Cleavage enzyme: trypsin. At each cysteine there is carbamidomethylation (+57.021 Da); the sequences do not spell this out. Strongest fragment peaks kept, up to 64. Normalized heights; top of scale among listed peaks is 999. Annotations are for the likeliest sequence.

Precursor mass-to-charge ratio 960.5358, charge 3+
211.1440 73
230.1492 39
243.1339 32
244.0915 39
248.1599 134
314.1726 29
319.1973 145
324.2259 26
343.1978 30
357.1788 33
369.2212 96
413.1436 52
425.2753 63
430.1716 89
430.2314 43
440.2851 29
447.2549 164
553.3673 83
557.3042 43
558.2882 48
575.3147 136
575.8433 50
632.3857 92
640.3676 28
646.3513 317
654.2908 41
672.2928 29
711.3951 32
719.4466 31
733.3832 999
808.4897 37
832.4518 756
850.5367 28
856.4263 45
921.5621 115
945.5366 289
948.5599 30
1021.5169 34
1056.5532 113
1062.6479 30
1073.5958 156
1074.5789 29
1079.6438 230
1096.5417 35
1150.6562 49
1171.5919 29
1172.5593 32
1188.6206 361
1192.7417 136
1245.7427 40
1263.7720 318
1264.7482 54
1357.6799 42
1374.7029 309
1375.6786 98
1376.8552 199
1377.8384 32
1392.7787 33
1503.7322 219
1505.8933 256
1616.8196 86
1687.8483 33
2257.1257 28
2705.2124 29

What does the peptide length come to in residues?
The peptide has 27 residues.

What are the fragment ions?
* 248.1599 = y2 +TK
* 319.1973 = y3 +A
* 447.2549 = y4 +Q
* 575.3147 = y5 +Q
* 646.3513 = y6 +A
* 733.3832 = y7 +S
* 832.4518 = y8 +V
* 945.5366 = y9 +L
* 1073.5958 = y10 +Q
* 1188.6206 = y11 +D
* 1374.7029 = y12 +W
* 1503.7322 = y13 +E
* 1616.8196 = y14 +I
* 1687.8483 = y15 +A
* 211.1440 = b2 +LP
* 324.2259 = b3 +L
* 425.2753 = b4 +T
* 553.3673 = b5 +K
* 850.5367 = b8 +PSL
* 1079.6438 = b11 +ASA
* 1192.7417 = b12 +L
* 1263.7720 = b13 +A
* 632.3857 = b13 2+
* 1376.8552 = b14 +I
* 1505.8933 = b15 +E
* 230.1492 = y2-H2O
* 430.2314 = y4-NH3
* 557.3042 = y5-H2O
* 558.2882 = y5-NH3
* 1171.5919 = y11-NH3
* 1357.6799 = y12-NH3
* 719.4466 = b7-H2O
* 1245.7427 = b13-H2O
* 243.1339 = int. IE
* 244.0915 = int. DQ
* 314.1726 = int. AIE
* 343.1978 = int. LASA
* 357.1788 = int. DQL
* 430.1716 = int. WDQ
* 440.2851 = int. PLTK

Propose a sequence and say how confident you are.
- LPLTKPSLASALAIEWDQLVSAQQATK (very high)

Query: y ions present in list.
y2, y3, y4, y5, y6, y7, y8, y9, y10, y11, y12, y13, y14 and y15.

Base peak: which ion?
The peak at m/z 733.3832 comes from y7, that is, the last 7 residues (SAQQATK), charge 1+.

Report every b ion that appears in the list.
b2, b3, b4, b5, b8, b11, b12, b13, b14 and b15.

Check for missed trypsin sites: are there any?
No.